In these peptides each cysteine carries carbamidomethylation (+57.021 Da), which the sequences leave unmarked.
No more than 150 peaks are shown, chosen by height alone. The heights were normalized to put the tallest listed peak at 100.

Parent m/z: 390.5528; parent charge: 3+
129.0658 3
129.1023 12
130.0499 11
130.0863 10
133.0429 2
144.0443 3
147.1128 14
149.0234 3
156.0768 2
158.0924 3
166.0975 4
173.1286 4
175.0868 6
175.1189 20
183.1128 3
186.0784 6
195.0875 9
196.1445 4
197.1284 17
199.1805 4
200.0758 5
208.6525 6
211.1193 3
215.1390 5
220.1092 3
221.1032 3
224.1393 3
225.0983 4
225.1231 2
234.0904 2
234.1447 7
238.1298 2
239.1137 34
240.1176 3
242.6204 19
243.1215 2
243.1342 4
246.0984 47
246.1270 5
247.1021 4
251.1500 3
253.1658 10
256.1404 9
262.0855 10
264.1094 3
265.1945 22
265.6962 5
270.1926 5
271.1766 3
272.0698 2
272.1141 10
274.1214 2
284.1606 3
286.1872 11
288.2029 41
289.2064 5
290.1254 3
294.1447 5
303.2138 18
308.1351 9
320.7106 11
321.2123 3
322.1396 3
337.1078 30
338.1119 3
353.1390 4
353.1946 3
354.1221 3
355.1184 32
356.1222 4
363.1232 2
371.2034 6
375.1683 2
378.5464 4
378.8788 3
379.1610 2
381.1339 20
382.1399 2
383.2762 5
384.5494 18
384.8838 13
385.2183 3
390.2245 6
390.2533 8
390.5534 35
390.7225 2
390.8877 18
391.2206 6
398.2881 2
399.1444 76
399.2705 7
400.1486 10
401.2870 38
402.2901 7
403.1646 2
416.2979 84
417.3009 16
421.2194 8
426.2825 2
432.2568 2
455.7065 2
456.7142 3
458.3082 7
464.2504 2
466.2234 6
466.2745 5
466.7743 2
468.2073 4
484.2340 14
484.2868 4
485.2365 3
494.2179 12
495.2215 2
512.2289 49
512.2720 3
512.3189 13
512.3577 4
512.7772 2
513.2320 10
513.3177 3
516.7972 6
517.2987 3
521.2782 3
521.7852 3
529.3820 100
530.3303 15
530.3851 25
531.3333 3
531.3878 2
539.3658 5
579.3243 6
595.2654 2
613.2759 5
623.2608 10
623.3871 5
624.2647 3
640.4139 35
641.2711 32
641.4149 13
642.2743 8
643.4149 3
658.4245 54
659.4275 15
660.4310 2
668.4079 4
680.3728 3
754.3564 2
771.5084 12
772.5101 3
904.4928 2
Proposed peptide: HTCLELLRK (confident)
PTMs: only the fixed ones
Elemental formula: C50H88N16O14S
Monoisotopic mass: 1168.6387 Da
Error: -1.8 ppm
Matched intensity: 63%
Cleavages seen: 8 of 8
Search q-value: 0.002
Protein's organism: Homo sapiens
Peptide ends: one end was not made by the enzyme
Fragment matches:
m/z 529.38: y4
m/z 416.30: y3
m/z 399.14: b3
m/z 658.42: y5
m/z 512.23: b4
m/z 390.55: precursor 3+
m/z 640.41: y5-H2O
m/z 239.11: b2
m/z 641.27: b5
m/z 530.39: y4 13C
m/z 265.19: y4 2+
m/z 381.13: b3-H2O
m/z 384.55: precursor-H2O 3+
m/z 303.21: y2
m/z 390.89: precursor 3+ 13C
m/z 417.30: y3 13C
m/z 659.43: y5 13C
m/z 484.23: a4
m/z 147.11: y1
m/z 641.41: y5-H2O 13C
m/z 512.32: int ELLR
m/z 384.88: precursor-H2O 3+ 13C
m/z 129.10: y1-H2O
m/z 771.51: y6
m/z 494.22: b4-H2O
m/z 320.71: y5-H2O 2+
m/z 286.19: y2-NH3
m/z 262.09: int TC
m/z 130.09: y1-NH3
m/z 623.26: b5-H2O
m/z 400.15: b3 13C
m/z 642.27: b5 13C
m/z 399.27: y3-NH3
m/z 208.65: y3 2+
m/z 391.22: precursor 3+ 13C2
m/z 516.80: y8 2+
m/z 383.28: int LLR
m/z 246.13: int CL-CO
m/z 466.27: y7 2+
m/z 270.19: int LR
m/z 215.14: int LE-CO
m/z 613.28: a5
m/z 200.08: b3 2+
m/z 265.70: y4 2+ 13C
m/z 512.36: y4-NH3
m/z 243.13: int LE
m/z 772.51: y6 13C
m/z 211.12: a2
m/z 512.27: b8 2+
m/z 517.30: y8 2+ 13C
m/z 385.22: precursor-H2O 3+ 13C2
m/z 221.10: b2-H2O
m/z 485.24: a4 13C
m/z 624.26: b5-H2O 13C
m/z 321.21: y5-H2O 2+ 13C
m/z 240.12: b2 13C
m/z 375.17: int TCL
m/z 512.78: b8 2+ 13C
m/z 234.09: int TC-CO
m/z 398.29: y3-H2O
m/z 531.39: y4 13C2
m/z 754.36: b6
m/z 660.43: y5 13C2
m/z 382.14: b3-H2O 13C
m/z 466.77: y7 2+ 13C
m/z 274.12: int CL
m/z 133.04: imm C(cam)
m/z 495.22: b4-H2O 13C
m/z 225.12: int LE-H2O
m/z 403.16: int CLE

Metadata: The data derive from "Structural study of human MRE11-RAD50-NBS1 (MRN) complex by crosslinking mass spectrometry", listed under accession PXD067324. Organism of origin: Homo sapiens. Crosslinking mass spectrometry of purified recombinant human MRE11-RAD50-NBS1 (MRN) complex bound to DNA in the presence of ATM, to support cryo-EM structural models of DNA end sensing. One crosslinked gel sample was injected twice with two stepped collision energy settings. Recorded for this sample: material: purified recombinant MRN complex with ATM and DNA; strain: Expi293F (expression host); treatment: BS3 crosslinking with 80 bp dsDNA, ATP and ATM; extract: in-gel trypsin digest. Proteolysis: trypsin. What were the spectra measured on? Orbitrap Exploris 480. Note that fragments of known charge are reported as if singly charged.